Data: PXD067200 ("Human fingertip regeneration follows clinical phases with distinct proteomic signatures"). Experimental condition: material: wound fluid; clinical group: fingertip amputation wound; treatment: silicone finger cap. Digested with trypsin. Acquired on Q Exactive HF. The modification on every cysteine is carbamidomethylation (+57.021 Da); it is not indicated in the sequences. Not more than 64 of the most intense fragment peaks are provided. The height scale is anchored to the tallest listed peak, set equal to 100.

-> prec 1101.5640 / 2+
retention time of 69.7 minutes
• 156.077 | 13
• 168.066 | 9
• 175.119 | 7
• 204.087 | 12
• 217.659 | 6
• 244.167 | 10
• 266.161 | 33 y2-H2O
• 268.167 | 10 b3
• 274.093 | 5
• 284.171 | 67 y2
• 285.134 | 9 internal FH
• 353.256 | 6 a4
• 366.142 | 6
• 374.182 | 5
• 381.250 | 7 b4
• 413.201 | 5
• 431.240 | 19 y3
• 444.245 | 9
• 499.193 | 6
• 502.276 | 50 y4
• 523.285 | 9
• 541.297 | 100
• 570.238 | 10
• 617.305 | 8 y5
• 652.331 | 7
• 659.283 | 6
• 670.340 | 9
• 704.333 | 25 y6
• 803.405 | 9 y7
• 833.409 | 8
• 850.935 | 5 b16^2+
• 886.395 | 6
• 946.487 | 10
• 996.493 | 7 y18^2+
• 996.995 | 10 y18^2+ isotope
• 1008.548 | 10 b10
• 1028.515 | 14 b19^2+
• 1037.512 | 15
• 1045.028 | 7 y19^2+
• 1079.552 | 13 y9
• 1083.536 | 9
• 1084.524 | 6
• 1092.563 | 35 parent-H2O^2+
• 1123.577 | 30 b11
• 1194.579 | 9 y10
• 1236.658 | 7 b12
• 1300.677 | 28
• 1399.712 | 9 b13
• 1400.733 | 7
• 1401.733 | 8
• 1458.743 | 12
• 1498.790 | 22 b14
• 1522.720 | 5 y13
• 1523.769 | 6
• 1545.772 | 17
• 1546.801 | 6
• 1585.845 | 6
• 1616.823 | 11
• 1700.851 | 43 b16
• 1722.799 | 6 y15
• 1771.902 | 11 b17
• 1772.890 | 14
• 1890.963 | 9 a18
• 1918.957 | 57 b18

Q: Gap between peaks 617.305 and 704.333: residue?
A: Between the peaks lies a gap of 87.028, matching serine (S), for which the residue mass is 87.032.

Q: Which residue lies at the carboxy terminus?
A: Lysine, i.e. K.

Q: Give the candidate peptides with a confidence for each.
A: {"LPGIVAEGRDDLYVSDAFHK": "99%"}